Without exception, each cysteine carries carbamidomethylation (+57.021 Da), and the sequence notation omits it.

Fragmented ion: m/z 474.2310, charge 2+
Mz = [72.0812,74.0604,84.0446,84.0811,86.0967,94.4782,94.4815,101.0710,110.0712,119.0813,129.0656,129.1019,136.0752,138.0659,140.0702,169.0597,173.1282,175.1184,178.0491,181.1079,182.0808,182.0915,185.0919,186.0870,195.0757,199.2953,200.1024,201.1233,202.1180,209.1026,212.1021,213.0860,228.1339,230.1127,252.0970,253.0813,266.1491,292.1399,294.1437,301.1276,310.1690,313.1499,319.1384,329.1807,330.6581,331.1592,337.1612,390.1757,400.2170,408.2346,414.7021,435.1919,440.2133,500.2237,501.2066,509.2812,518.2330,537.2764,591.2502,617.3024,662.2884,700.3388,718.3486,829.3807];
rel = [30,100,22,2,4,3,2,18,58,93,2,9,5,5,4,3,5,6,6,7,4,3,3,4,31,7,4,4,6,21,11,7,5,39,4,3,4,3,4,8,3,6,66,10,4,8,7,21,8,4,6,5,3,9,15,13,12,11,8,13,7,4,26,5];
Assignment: TQTVQAHY (0.99)
Modified residues: none
Error: -3.6 ppm
Backbone bonds with an ion: 6 of 7
Protein match: Alpha-2-macroglobulin (A2M, Q7SIH1)
Location: 473-480
Species: Bos taurus
Specificity: one end was not made by the enzyme
Order not shown by the fragments: T1-Q2
Interpreted peaks: immonium V at 72.08, a1 at 74.06, immonium Q-17 at 84.04, immonium Q at 101.07, immonium H at 110.07, immonium Y at 136.08, internal TV-28 at 173.13, internal AH-28 at 181.11, y1 at 182.08, internal QA at 200.10, internal TV at 201.12, a2 at 202.12, internal AH at 209.10, b2-18 at 212.10, b2-17 at 213.09, internal VQ at 228.13, b2 at 230.11, y2-18 at 301.13, b3-18 at 313.15, y2 at 319.14, internal QTV at 329.18, b3 at 331.16, internal QAH at 337.16, y3 at 390.18, internal TVQA at 400.22, y7-18(2+) at 414.70, y4-18 at 500.22, y4-17 at 501.21, y4 at 518.23, y5 at 617.30, y6-18 at 700.34, y6 at 718.35, y7-17 at 829.38

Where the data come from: Sample: Bos taurus. The study asks how infection with the parasite Theileria annulata changes the protein cargo of extracellular vesicles released by host cells. EV were isolated from a bovine lymphosarcoma cell line (BL20) and the same line infected in vitro with T. annulata (TBL20), with six biological replicates each, and compared by label-free proteomics. Conditions of this sample: strain: TBL20 (BL20 infected with Theileria annulata Hissar); material: extracellular vesicles from culture supernatant; treatment: Theileria annulata infection; time: 12 hours conditioning; medium: RPMI with 20% EV-depleted fetal calf serum; extract: ultracentrifugation EV pellet, tryptic digest. Proteins were proteolysed with trypsin. Mass spectrometer used: Q Exactive.